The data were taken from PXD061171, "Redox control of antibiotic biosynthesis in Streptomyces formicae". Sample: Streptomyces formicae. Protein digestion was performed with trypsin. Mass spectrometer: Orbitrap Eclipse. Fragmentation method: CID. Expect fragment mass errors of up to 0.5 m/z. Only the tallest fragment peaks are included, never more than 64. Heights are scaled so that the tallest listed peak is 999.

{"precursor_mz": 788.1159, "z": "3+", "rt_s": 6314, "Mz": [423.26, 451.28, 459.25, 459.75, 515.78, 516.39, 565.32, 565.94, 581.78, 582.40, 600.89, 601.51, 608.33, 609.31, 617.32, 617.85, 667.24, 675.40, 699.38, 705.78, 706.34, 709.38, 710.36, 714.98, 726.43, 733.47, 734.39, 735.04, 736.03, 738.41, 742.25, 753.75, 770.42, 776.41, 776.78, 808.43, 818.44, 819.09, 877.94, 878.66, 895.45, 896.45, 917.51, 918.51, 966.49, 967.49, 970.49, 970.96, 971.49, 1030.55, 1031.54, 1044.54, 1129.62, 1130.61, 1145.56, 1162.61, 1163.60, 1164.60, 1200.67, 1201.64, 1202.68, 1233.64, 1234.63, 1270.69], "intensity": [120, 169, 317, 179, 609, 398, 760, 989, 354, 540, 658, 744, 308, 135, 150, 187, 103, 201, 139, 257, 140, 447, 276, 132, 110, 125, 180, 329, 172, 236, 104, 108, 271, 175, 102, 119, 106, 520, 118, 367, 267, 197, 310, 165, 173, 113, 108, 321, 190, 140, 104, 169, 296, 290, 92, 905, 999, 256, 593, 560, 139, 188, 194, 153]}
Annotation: [(423.26, "y3"), (581.78, "y11^2+"), (608.33, "y5"), (609.31, "y5 iso1"), (617.32, "y12^2+"), (675.40, "b4"), (699.38, "b11^2+"), (709.38, "y6"), (734.39, "b12^2+"), (770.42, "b5-H2O"), (808.43, "y7"), (818.44, "b14-H2O^2+"), (877.94, "b15^2+"), (895.45, "y8"), (896.45, "y8 iso1"), (917.51, "b6"), (918.51, "b6 iso1"), (966.49, "y9"), (967.49, "y9 iso1"), (970.96, "b17^2+"), (1030.55, "b7"), (1031.54, "b7 iso1"), (1044.54, "b18^2+"), (1129.62, "b8"), (1145.56, "y11-NH3"), (1162.61, "y11"), (1200.67, "b9"), (1201.64, "b9 iso1"), (1233.64, "y12")]
Putative peptide: [+304.2071]-ALEGLELVAPVASVTNAFTR - confident
Formula: C100[13C]7H177N25[15N]2O32
Monoisotopic mass: 2361.3229 Da
Matched intensity: 39%
Observed mass: 2361.326 Da